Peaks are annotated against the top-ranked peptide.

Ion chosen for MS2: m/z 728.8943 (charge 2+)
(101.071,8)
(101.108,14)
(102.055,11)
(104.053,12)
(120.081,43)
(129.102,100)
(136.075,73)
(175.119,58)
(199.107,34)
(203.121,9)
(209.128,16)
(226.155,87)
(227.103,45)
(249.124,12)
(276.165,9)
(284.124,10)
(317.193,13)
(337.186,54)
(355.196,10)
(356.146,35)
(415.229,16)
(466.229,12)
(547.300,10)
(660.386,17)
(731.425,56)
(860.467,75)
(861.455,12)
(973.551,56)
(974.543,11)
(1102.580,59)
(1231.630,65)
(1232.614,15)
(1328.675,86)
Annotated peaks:
| m/z | ion |
|---|---|
| 175.119 | y1+ |
| 317.193 | y3+ |
| 547.300 | y5+ |
| 660.386 | y6+ |
| 731.425 | y7+ |
| 860.467 | y8+ |
| 973.551 | y9+ |
| 1102.580 | y10+ |
| 1231.630 | y11+ |
| 1328.675 | y12+ |
| 226.155 | b2+ |
| 355.196 | b3+ |
| 209.128 | b2-NH3+ |
| 337.186 | b3-H2O+ |
| 466.229 | b4-H2O+ |
| 101.108 | a1+ |
| 199.107 | internal PE-CO |
| 227.103 | internal PE |
| 356.146 | internal PEE |
| 102.055 | imm(E) |
| 104.053 | imm(M) |
Putative peptide: KPEEIEALMVAAR
Estimated confidence: near certain, 99%
Modified residues: none; Elemental formula: C63H109N17O20S; Calculated mass: 1455.7755 Da; Mass error: -1.0 ppm; Backbone bonds with an ion: 10 of 12; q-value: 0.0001; Protein match: Xaa-Pro aminopeptidase (pepP, P15034); Position in protein: 427-439; Residues whose order the peaks leave open: M9-V10

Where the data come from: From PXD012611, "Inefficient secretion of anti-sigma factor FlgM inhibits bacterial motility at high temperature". The specimen is from Escherichia coli. Experimental condition: run type: fraction series; material: cells; pool: peptides of all growth temperatures (37°C and 42°C); extract: high pH reversed-phase peptide fraction. For digestion, trypsin was used. Measurements were performed with Q Exactive as the instrument.